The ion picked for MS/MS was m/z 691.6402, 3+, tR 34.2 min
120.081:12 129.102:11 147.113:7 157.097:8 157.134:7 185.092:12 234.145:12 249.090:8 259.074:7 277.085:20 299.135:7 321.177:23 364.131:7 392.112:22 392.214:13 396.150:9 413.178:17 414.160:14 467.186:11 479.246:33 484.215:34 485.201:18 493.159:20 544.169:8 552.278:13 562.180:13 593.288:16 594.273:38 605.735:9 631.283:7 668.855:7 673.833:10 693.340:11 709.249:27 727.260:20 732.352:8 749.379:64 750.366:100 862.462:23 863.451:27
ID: M[Oxidation]EDTSFPSGGNAIGVN[Deamidated]SASSK
Conf.: 0.95
Modified residues: oxidation on M1 and deamidation on N16; Theoretical neutral mass: 2071.9004 Da; Mass error: -0.8 ppm; Share of listed intensity explained: 71%; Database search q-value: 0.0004; Protein match: Protein enabled homolog (ENAH, Q8N8S7); Protein positions: 407-427
Peak identities: y1 at 147.11; y2 at 234.15; y3 at 321.18; y4 at 392.21; y5 at 479.25; y6 at 594.27; y7 at 693.34; y8 at 750.37; y9 at 863.45; y15++ at 673.83; b2 at 277.09; b3 at 392.11; b4 at 493.16; b6 at 727.26; y1-H2O at 129.10; y8-H2O at 732.35; b2-H2O at 259.07; b5-H2O at 562.18; b6-H2O at 709.25; a2 at 249.09; int GV at 157.10; int PS at 185.09; int PSGG at 299.14; int PSGGN at 413.18; int PSGGNA at 484.22; imm F at 120.08

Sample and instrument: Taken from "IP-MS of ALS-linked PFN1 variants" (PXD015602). The analysed material came from Homo sapiens. Proteolytic enzyme: trypsin. These are HCD spectra acquired on Q Exactive.